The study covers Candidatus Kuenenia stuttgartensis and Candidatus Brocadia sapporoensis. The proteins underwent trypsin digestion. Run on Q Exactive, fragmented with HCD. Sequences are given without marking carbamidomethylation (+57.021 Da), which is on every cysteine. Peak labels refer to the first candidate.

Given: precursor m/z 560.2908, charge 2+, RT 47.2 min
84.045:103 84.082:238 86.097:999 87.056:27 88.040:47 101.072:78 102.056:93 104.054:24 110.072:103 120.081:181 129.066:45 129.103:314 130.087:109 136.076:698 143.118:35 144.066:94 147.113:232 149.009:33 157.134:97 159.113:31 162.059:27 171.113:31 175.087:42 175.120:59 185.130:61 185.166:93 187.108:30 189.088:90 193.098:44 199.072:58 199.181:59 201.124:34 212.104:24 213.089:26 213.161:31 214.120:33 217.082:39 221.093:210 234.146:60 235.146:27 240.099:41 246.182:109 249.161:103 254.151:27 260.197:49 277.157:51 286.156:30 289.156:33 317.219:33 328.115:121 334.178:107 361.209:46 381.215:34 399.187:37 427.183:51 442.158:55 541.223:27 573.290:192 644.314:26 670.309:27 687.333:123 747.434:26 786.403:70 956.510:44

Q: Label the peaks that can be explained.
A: 84.08 (immonium K-NH3), 86.10 (immonium L/I), 87.06 (immonium N), 88.04 (immonium D), 129.10 (y1-H2O), 130.09 (y1-NH3), 136.08 (immonium Y), 143.12 (internal-GL-CO), 147.11 (y1), 171.11 (internal-GL), 185.17 (internal-LV-CO), 193.10 (a2), 212.10 (internal-NP), 213.09 (internal-PD), 213.16 (internal-LV), 214.12 (internal-VN), 221.09 (b2), 246.18 (y2), 328.12 (internal-PDD), 334.18 (b3), 361.21 (y3), 427.18 (internal-PDDV), 442.16 (internal-NPDD), 573.29 (y5), 670.31 (y6-NH3), 687.33 (y6), 786.40 (y7), 956.51 (y9)

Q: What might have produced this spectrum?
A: YGLVNPDDVK (confident)

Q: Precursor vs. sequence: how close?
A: Error +5.6 ppm vs. calculated m/z 560.2877.

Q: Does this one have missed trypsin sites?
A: It has none.

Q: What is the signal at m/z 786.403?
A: m/z 786.403 is assigned as y7, that is, the last 7 residues (VNPDDVK), charge 1+.